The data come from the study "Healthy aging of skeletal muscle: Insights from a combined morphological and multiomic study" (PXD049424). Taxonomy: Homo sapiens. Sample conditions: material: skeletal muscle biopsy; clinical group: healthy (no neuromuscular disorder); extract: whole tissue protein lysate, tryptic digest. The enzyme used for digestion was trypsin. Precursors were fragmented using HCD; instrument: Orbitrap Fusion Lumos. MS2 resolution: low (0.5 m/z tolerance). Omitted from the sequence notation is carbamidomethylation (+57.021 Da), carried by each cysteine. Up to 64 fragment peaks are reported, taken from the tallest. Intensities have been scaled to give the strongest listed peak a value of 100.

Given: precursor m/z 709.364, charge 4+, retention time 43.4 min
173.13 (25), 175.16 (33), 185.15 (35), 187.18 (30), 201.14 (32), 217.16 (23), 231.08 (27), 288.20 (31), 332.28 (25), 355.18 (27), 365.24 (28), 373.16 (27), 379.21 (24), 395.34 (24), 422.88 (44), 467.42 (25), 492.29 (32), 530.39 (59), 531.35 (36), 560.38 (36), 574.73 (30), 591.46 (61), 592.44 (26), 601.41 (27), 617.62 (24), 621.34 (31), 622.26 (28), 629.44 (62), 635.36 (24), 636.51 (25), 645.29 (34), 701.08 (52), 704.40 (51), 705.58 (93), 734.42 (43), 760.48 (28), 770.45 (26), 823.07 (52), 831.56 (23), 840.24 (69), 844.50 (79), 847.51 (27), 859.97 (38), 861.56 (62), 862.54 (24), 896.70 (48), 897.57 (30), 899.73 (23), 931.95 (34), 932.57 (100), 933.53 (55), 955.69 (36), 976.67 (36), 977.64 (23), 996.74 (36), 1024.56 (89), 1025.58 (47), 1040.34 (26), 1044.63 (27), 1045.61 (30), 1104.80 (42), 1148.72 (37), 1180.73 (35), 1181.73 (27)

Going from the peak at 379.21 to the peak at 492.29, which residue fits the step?
The gap comes to 113.08. The residue that fits is leucine or isoleucine (L/I), residue mass 113.08.

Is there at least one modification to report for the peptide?
Modifications to report: none.

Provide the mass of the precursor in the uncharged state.
Neutral mass = 4 × (m/z − 1.00728) = 2833.427 Da.

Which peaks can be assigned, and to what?
y(3)+ = 332.28, y(4)++ = 231.08, y(5)+ = 560.38, y(7)+ = 760.48, y(8)+ = 861.56, y(9)+ = 1024.56, y(11)+ = 1180.73, y(14)++ = 770.45, b(3)+ = 379.21, b(4)+ = 492.29, b(5)+ = 591.46, b(8)++ = 467.42, b(10)+ = 1148.72, b(15)-H2O++ = 847.51, b(5)+ isotope = 592.44, y(8)+ isotope = 862.54, y(9)+ isotope = 1025.58, y(11)+ isotope = 1181.73

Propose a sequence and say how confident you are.
KHILVINDSQFDDEGVYTAEVEGKK - 0.99

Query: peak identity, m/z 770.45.
Ion: y(14)++. m/z: 770.45. Corresponds to the last 14 residues (DDEGVYTAEVEGKK), charge 2+.

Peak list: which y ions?
y3, y4, y5, y7, y8, y9, y11 and y14.

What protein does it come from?
Titin (TTN, Q8WZ42), residues 12465 to 12489.

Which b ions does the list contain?
b3, b4, b5, b8 and b10.